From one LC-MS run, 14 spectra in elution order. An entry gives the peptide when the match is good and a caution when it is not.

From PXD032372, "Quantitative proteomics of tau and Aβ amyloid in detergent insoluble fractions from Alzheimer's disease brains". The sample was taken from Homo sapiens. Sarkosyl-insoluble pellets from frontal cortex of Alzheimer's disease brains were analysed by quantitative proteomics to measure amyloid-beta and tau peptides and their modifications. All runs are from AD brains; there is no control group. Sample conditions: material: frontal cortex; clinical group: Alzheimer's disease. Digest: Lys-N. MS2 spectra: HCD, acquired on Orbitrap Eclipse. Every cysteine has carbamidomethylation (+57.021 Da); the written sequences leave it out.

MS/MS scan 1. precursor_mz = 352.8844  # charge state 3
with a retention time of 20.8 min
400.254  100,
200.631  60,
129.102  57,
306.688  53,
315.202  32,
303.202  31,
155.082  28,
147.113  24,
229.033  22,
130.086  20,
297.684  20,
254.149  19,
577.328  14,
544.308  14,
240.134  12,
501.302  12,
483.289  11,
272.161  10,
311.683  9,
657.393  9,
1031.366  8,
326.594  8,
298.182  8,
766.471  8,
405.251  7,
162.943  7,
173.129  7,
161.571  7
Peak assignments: 129.102 [y1-H2O] | 130.086 [y1-NH3] | 147.113 [y1] | 155.082 [internal-PG] | 200.631 [y4++] | 240.134 [b2-H2O] | 254.149 [internal-PGV] | 272.161 [internal-ASL] | 303.202 [y3] | 400.254 [y4] | 544.308 [b5] | 657.393 [b6]
Candidates:
  KEKASLPGVK	90%
Formula: C47H85N13O14; Precursor mass error: -2.4 ppm; Intensity explained: 62%; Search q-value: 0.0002; Protein: Elongation factor 1-beta (EEF1B2, P24534)

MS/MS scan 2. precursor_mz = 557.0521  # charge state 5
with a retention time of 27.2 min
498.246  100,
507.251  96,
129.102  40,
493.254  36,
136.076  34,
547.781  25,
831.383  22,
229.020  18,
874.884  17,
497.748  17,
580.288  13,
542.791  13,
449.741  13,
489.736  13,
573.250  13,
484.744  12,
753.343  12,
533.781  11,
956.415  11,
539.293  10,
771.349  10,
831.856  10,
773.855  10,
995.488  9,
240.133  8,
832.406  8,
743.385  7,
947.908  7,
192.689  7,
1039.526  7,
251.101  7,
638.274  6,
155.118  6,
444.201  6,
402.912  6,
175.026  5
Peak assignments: 136.076 [imm. Y] | 240.133 [b2-H2O] | 444.201 [b4] | 573.250 [b5] | 580.288 [y10++] | 753.343 [b7-H2O] | 771.349 [b7] | 773.855 [y13++] | 874.884 [y15++] | 947.908 [y16-NH3++] | 956.415 [y16++]
Candidates:
  KEGEEPTVYSDEEEPKDESARKND	90%
Formula: C114H177N31O50; Precursor mass error: -0.7 ppm; Intensity explained: 22%; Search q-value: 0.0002; Protein: Membrane-associated progesterone receptor component 1 (PGRMC1, O00264)

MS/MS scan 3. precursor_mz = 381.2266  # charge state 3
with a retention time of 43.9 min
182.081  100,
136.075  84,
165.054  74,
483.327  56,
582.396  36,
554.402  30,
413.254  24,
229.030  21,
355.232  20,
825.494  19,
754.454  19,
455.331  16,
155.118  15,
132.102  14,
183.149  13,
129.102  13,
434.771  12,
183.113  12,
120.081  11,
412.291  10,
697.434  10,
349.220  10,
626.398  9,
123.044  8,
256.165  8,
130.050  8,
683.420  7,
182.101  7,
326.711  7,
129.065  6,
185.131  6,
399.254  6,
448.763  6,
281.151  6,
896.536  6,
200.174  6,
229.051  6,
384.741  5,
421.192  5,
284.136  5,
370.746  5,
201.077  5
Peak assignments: 132.102 [y1] | 349.220 [b6++] | 384.741 [b7++] | 413.254 [b8++] | 448.763 [b9++] | 626.398 [b5] | 697.434 [b6] | 825.494 [b8] | 896.536 [b9]
Candidates:
  KRILDAAGANL	90%
Formula: C49H88N16O15; Precursor mass error: -3.1 ppm; Intensity explained: 14%; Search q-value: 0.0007; Protein: Glyoxylate reductase/hydroxypyruvate reductase (GRHPR, Q9UBQ7)

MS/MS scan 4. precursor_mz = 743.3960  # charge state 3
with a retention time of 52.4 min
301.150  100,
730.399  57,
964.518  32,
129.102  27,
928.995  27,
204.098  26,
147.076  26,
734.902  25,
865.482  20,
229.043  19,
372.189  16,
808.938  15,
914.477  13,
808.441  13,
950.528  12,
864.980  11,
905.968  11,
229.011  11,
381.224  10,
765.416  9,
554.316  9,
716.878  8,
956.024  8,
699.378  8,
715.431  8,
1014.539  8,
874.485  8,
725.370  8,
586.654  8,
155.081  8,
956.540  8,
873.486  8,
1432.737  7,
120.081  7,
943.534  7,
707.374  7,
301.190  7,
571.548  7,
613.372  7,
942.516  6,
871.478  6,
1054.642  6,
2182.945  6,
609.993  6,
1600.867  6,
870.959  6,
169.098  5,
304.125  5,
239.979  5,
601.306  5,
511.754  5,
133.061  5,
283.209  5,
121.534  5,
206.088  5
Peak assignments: 147.076 [y1] | 204.098 [y2] | 301.150 [y3] | 372.189 [y4] | 808.441 [b17++] | 808.938 [b17++ 13C] | 864.980 [b18++] | 865.482 [b18++ 13C] | 928.995 [b19++] | 956.024 [b20-NH3++] | 964.518 [b20++]
Candidates:
  KSLPAPVAQRPDSPGGGLQAPGQ	90%
Formula: C96H158N30O31; Precursor mass error: -2.1 ppm; Intensity explained: 41%; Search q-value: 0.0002; Protein: Intracellular hyaluronan-binding protein 4 (HABP4, Q5JVS0)

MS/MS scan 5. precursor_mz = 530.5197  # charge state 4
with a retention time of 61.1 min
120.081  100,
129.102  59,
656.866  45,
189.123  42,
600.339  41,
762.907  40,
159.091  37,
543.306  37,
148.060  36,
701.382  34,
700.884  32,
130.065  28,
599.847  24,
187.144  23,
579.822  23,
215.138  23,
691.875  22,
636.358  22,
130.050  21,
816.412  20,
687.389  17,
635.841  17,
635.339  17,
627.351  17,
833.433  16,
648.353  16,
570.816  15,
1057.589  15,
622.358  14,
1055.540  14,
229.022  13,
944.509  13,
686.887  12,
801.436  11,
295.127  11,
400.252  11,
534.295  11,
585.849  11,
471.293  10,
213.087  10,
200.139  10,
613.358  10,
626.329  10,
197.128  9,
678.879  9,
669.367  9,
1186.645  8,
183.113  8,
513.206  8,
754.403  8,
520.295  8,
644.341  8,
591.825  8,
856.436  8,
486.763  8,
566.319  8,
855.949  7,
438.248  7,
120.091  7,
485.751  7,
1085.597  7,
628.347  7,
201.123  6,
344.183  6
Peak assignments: 120.081 [imm. F] | 130.050 [y1-H2O] | 148.060 [y1] | 159.091 [imm. W] | 295.127 [y2] | 438.248 [b11+++] | 486.763 [b8++] | 513.206 [internal-NPDW] | 534.295 [b9-H2O++] | 543.306 [b9++] | 599.847 [b10++] | 648.353 [b11-NH3++] | 656.866 [b11++] | 754.403 [b13-NH3++] | 762.907 [b13++] | 855.949 [b14++] | 1085.597 [b9]
Candidates:
  KTKENRQSIINPDWNFE	99%
Formula: C93H143N27O30; Precursor mass error: +0.1 ppm; Intensity explained: 36%; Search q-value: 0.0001; Protein: Vesicle-fusing ATPase (NSF, P46459)
Looks chimeric with: KASLAETDKITLEVA, 3+, precursor 530.30. Ions: 189.123 [y2] | 200.139 [b2] | 400.252 [b4] | 471.293 [b5] | 701.382 [b7] | 816.412 [b8] | 1057.589 [b10]

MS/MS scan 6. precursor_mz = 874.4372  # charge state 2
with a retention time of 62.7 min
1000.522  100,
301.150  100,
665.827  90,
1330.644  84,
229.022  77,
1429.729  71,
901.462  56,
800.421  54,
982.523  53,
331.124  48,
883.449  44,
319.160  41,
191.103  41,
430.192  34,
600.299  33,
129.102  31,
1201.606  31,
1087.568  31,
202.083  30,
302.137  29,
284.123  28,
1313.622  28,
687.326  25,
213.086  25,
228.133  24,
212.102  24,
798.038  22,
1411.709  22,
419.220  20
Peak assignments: 191.103 [y2] | 202.083 [internal-SN] | 228.133 [internal-VQ] | 301.150 [y3-H2O] | 302.137 [y3-NH3] | 319.160 [y3] | 331.124 [internal-QDS] | 430.192 [internal-VSNE] | 600.299 [b5] | 665.827 [b12++] | 687.326 [b6] | 800.421 [b7] | 883.449 [b8-H2O] | 901.462 [b8] | 982.523 [b9-H2O] | 1000.522 [b9] | 1087.568 [b10] | 1201.606 [b11] | 1313.622 [b12-NH3] | 1330.644 [b12] | 1411.709 [b13-H2O] | 1429.729 [b13]
Candidates:
  KDIQDSLTVSNEVQTA	99%
Formula: C72H122N20O30; Precursor mass error: -2.1 ppm; Intensity explained: 82%; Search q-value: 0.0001; Protein: F-actin-capping protein subunit alpha-2 (CAPZA2, P47755)

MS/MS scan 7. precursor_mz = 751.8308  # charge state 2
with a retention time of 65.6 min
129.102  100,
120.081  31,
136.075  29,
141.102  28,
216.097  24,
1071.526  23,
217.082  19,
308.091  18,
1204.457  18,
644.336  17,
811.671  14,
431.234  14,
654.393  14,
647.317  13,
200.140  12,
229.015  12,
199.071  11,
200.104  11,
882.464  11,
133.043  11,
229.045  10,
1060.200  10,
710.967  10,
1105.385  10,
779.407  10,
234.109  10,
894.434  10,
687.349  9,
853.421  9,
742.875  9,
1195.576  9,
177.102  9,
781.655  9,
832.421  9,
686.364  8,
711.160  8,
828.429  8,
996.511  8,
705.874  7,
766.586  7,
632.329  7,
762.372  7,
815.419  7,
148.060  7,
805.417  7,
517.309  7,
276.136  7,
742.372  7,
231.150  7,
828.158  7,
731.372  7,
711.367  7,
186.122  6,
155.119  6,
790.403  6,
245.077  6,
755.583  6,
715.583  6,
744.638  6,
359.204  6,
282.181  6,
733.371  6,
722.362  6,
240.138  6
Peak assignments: 120.081 [imm. F] | 133.043 [imm. C(cam)] | 148.060 [y1] | 240.138 [b2-NH3] | 308.091 [y2] | 517.309 [b4] | 632.329 [b5] | 762.372 [b6-NH3] | 779.407 [b6] | 1195.576 [b11]
Candidates:
  KQFLDFGSSNACE	90%
Formula: C64H95N17O23S; Precursor mass error: -2.5 ppm; Intensity explained: 15%; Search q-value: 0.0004; Protein: [Pyruvate dehydrogenase (acetyl-transferring)] kinase isozyme 2, mitochondrial (PDK2, Q15119)

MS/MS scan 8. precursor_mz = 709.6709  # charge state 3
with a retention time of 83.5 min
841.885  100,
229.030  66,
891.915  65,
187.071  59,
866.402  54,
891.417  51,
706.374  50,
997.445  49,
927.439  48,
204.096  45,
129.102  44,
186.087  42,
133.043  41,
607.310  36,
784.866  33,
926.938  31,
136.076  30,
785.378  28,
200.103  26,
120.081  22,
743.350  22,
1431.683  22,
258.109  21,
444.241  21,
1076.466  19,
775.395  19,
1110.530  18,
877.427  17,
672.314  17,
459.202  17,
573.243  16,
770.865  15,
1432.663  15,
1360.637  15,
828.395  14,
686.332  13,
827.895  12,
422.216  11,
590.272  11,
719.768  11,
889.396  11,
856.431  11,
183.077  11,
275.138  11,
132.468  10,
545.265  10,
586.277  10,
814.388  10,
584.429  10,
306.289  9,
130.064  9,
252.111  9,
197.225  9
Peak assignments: 133.043 [imm. C(cam)] | 136.076 [imm. Y] | 186.087 [y2-H2O] | 187.071 [y2-NH3] | 200.103 [internal-AQ] | 204.096 [y2] | 252.111 [internal-HN] | 258.109 [y3-NH3] | 275.138 [y3] | 422.216 [internal-AHNV] | 444.241 [b4] | 590.272 [b5-NH3] | 607.310 [b5] | 672.314 [b11-NH3++] | 706.374 [b6] | 784.866 [b13++] | 841.885 [b14++] | 866.402 [b7] | 891.417 [b15++] | 891.915 [b15++ 13C] | 926.938 [b16++] | 927.439 [b16++ 13C] | 997.445 [b8] | 1110.530 [b9] | 1360.637 [b11] | 1431.683 [b12]
Candidates:
  KSDIYVCMISYAHNVAAQG	99%
Formula: C92H143N25O29S2; Precursor mass error: -0.8 ppm; Intensity explained: 67%; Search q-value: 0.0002; Protein: Rab GDP dissociation inhibitor alpha (GDI1, P31150)

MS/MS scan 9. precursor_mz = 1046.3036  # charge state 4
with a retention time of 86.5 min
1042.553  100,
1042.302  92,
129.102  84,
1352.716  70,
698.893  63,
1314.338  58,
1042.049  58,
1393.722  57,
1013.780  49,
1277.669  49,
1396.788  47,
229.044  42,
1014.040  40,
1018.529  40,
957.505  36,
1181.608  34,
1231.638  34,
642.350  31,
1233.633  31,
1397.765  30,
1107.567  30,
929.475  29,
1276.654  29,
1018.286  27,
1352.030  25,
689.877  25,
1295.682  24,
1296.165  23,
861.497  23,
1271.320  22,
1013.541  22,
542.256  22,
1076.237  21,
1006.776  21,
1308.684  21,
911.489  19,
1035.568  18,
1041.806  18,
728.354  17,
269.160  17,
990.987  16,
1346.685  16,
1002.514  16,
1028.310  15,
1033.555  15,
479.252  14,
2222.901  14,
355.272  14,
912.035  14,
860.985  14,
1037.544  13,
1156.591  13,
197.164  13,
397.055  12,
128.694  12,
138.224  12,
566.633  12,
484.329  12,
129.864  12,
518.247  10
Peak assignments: 269.160 [y2] | 355.272 [b3] | 479.252 [y9++] | 542.256 [y5] | 642.350 [b11++] | 689.877 [b12-H2O++] | 698.893 [b12++] | 728.354 [y7] | 860.985 [b15++] | 911.489 [b16++] | 929.475 [y25+++] | 957.505 [y9] | 1041.806 [p-H2O++++] | 1042.049 [p-NH3++++] | 1042.302 [p-NH3++++ 13C] | 1042.553 [p-NH3++++ 13C2] | 1107.567 [y20++] | 1231.638 [y22++] | 1233.633 [y33+++] | 1276.654 [y34+++] | 1295.682 [y23++] | 1314.338 [y35+++] | 1352.030 [y36+++] | 1393.722 [y25++] | 1396.788 [b12]
Candidates:
  KLLEGEENRITIPVQTFSNLQIRETSLDTKSVSEGHL	90%
Formula: C181H301N51O62; Precursor mass error: -2.8 ppm; Intensity explained: 51%; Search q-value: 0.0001; Protein: Glial fibrillary acidic protein (GFAP, P14136)

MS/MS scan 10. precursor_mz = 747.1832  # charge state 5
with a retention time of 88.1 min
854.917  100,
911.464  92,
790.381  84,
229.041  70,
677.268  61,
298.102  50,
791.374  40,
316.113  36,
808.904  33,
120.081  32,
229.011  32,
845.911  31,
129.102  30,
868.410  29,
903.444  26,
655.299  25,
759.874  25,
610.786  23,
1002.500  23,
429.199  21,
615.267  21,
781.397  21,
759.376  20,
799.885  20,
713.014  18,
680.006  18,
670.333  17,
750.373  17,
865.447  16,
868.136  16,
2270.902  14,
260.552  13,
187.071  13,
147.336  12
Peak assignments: 120.081 [imm. F] | 610.786 [b10++] | 655.299 [b5-NH3] | 677.268 [y5] | 750.373 [b13-H2O++] | 759.376 [b13++] | 759.874 [b13++ 13C] | 790.381 [y6] | 799.885 [b14-H2O++] | 808.904 [b14++] | 865.447 [b15++] | 903.444 [y7] | 1002.500 [y8]
Candidates:
  KREEEEFNTGPLSVLTQSVKNNTQVLINCRNN	60%

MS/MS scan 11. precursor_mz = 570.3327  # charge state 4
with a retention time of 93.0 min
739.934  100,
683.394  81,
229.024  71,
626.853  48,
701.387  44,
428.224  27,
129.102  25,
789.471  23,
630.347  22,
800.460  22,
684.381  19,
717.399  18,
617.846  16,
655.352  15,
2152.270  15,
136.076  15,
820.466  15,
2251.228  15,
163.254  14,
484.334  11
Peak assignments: 129.102 [y1-H2O] | 428.224 [y4] | 617.846 [y11-H2O++] | 626.853 [y11++] | 630.347 [b6] | 683.394 [y12++] | 701.387 [b7] | 717.399 [y20+++] | 739.934 [y13++] | 789.471 [y14++] | 800.460 [b8]
Candidates:
  KTAVETAVLLLRIDDIVSGHK	90%
Formula: C101H176N28O31; Precursor mass error: -1.7 ppm; Intensity explained: 69%; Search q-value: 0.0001; Protein: T-complex protein 1 subunit gamma (CCT3, P49368)

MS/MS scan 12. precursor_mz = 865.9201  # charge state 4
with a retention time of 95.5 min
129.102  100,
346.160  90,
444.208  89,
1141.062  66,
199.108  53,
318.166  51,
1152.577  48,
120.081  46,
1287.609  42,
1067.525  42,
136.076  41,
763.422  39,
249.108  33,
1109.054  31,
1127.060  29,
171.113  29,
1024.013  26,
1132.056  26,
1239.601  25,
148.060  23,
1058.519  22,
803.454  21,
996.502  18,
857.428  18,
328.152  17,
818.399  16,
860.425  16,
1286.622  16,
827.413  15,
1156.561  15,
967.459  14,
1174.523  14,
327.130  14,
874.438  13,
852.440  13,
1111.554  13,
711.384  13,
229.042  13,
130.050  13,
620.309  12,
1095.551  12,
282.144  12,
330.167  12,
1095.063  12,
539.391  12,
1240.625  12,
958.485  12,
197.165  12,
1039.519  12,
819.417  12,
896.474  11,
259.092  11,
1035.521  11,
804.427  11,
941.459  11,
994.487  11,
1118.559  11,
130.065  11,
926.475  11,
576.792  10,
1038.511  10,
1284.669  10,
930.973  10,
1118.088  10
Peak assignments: 130.050 [y1-H2O] | 136.076 [imm. Y] | 148.060 [y1] | 249.108 [y2] | 328.152 [y3-H2O] | 346.160 [y3] | 539.391 [b5] | 711.384 [b13++]
Candidates:
  KLIALSIDSVEDHLAWSKDINAYNCEEPTE	90%
Formula: C151H234N38O53S; Precursor mass error: +0.3 ppm; Intensity explained: 16%; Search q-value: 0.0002; Protein: Peroxiredoxin-6 (PRDX6, P30041)

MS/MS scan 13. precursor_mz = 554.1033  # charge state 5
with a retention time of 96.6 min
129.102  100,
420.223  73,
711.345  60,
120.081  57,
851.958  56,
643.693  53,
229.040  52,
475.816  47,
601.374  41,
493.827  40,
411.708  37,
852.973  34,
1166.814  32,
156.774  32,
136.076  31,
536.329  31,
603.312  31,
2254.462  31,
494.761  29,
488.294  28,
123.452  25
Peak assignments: 120.081 [imm. F] | 411.708 [b7-NH3++] | 420.223 [b7++] | 494.761 [y8-NH3++] | 601.374 [y5] | 711.345 [internal-PRVNED] | 851.958 [y14++]
Candidates:
  KPRVNEDPKDALLREFQEEIARL	60%

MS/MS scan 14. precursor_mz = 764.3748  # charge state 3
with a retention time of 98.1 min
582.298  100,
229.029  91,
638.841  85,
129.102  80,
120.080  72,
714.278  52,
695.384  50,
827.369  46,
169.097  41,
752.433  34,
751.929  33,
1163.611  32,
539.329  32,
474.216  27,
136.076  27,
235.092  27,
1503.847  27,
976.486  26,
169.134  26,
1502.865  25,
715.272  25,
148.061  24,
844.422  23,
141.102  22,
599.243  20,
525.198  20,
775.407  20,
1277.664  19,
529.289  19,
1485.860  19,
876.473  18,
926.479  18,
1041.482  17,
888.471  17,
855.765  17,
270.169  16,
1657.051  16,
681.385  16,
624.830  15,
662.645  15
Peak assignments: 136.076 [imm. Y] | 148.061 [y1] | 235.092 [y2] | 474.216 [y5] | 775.407 [b7] | 888.471 [b8]
Candidates:
  KPYEGSILEADCDILIPAASE	90%
Formula: C100H159N23O36S; Precursor mass error: -0.6 ppm; Intensity explained: 11%; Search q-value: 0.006; Protein: Glutamate dehydrogenase 1, mitochondrial (GLUD1, P00367)